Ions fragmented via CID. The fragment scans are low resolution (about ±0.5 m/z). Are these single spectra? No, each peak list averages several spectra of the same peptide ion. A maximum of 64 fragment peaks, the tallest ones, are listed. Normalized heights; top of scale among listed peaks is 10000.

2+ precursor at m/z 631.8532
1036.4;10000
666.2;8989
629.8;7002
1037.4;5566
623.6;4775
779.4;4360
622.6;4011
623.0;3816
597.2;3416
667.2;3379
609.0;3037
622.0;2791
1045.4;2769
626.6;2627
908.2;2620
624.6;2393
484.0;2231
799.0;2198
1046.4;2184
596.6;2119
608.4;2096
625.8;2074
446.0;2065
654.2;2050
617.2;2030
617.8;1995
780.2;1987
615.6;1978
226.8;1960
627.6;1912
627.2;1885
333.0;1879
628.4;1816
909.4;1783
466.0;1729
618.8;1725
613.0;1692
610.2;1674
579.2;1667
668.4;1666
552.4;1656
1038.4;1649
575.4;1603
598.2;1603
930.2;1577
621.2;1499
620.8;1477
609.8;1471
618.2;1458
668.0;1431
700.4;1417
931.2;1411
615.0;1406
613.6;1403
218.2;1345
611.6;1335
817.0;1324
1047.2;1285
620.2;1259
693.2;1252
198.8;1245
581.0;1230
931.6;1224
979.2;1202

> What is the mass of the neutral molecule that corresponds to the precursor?
Taking the proton mass 1.00728 off the m/z and then multiplying by 2 gives 1261.692 Da.

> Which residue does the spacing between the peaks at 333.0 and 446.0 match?
The spacing comes out at 113.0. That corresponds to leucine or isoleucine (L/I), residue mass 113.1.

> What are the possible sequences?
LLGAELGYLDAK
Certainty: 0.99
Other candidates: -

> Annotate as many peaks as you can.
333.0: y3
446.0: y4
609.0: y5
666.2: y6
779.4: y7
908.2: y8
979.2: y9
1036.4: y10
575.4: y11(2+)
484.0: b5
597.2: b6
654.2: b7
930.2: b9
1045.4: b10
466.0: b5-H2O
579.2: b6-H2O
622.6: precursor-H2O(2+)
623.6: precursor-NH3(2+)
598.2: b6 13C
667.2: y6 13C
1037.4: y10 13C
1046.4: b10 13C

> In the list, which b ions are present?
b5, b6, b7, b9 and b10.